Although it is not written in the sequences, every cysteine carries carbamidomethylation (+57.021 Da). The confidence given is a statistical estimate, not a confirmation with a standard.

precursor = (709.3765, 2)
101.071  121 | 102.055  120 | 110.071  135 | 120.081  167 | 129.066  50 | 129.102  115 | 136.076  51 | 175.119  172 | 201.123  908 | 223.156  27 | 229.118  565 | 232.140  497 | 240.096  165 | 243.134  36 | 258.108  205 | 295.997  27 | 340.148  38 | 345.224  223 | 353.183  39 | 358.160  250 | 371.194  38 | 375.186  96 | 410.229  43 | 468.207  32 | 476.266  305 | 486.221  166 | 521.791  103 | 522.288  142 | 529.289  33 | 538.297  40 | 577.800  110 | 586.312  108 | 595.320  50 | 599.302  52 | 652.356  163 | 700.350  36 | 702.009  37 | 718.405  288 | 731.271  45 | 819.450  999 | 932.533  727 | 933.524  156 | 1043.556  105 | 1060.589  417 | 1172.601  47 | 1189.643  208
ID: DLEQLTK(gg)MLGR
How sure: 0.99
Mods: a diglycine remnant of ubiquitin on K7 | Chemical formula: C59H104N18O20S | Intensity explained: 85% | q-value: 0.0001 | Neutral mass: 1416.738 Da | Residues the ladder does not order: D1-L2
Peak annotations: 101.071 = Imm-Q, 102.055 = Imm-E, 175.119 = y1+, 201.123 = a2+, 229.118 = b2+, 232.140 = y2+, 240.096 = internal EQ-H2O, 243.134 = internal LE, 258.108 = internal EQ, 340.148 = b3-H2O+, 345.224 = y3+, 353.183 = internal LEQ-H2O, 358.160 = b3+, 371.194 = internal LEQ, 410.229 = y6++, 468.207 = b4-H2O+, 476.266 = y4+, 486.221 = b4+, 521.791 = y8-H2O++, 522.288 = y8-NH3++, 586.312 = y9-H2O++, 595.320 = y9++, 599.302 = b5+, 700.350 = b6+, 718.405 = y5+, 819.450 = y6+, 932.533 = y7+, 1043.556 = y8-NH3+, 1060.589 = y8+, 1172.601 = y9-NH3+, 1189.643 = y9+

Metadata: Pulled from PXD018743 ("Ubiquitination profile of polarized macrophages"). The sample analysed here came from Mus musculus. Experimental condition: material: macrophages; treatment: lipopolysaccharide; extract: K-ε-GG ubiquitin remnant peptide enrichment. Peptides were generated by digestion with trypsin. The instrument in this experiment was Q Exactive; ions were fragmented by HCD.